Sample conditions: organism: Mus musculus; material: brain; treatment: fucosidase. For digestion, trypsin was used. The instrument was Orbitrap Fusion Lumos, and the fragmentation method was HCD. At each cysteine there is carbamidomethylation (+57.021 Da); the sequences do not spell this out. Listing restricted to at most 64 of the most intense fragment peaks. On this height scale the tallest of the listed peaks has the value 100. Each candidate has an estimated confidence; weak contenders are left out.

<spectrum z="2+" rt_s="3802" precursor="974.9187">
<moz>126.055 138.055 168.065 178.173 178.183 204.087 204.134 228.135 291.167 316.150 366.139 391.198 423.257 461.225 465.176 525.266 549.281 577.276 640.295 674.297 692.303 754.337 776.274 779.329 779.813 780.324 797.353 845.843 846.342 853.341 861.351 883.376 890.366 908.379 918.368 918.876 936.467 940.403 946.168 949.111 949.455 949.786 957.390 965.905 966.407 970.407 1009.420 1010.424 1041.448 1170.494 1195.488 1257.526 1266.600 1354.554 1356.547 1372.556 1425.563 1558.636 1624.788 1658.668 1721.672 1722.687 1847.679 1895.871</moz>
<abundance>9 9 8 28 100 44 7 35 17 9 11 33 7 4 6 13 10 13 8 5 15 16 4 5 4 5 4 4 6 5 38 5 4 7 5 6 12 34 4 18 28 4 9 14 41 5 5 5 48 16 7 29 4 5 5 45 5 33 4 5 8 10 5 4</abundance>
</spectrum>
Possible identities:
#1 INYWDSETGENDSFSGK (confidence 99%)
Mods: none
Calculated monoisotopic mass: 1947.8123 Da
Mass error: +5.4 ppm
Bonds covered: 14 of 16
Organism: Mus musculus
Cleavage: one end was not made by the enzyme
Order not fixed by the main ion series: S13-F14, G16-K17
Assigned peaks:
  204.134 y2
  228.135 b2
  291.167 y3
  391.198 b3
  465.176 int YWD
  525.266 y5
  549.281 a4
  577.276 b4
  640.295 y6
  674.297 b5-H2O
  692.303 b5
  754.337 y7
  779.329 b6
  779.813 y14²⁺
  861.351 y15²⁺
  883.376 y8
  890.366 b7-H2O
  908.379 b7
  918.368 y16²⁺
  918.876 y16²⁺ isotope
  940.403 y9
  965.905 prec-H2O²⁺
  966.407 prec-NH3²⁺
  1009.420 b8
  1010.424 b8 isotope
  1041.448 y10
  1170.494 y11
  1195.488 b10
  1257.526 y12
  1354.554 y13-H2O
  1372.556 y13
  1558.636 y14
  1658.668 b14
  1721.672 y15
  1722.687 y15 isotope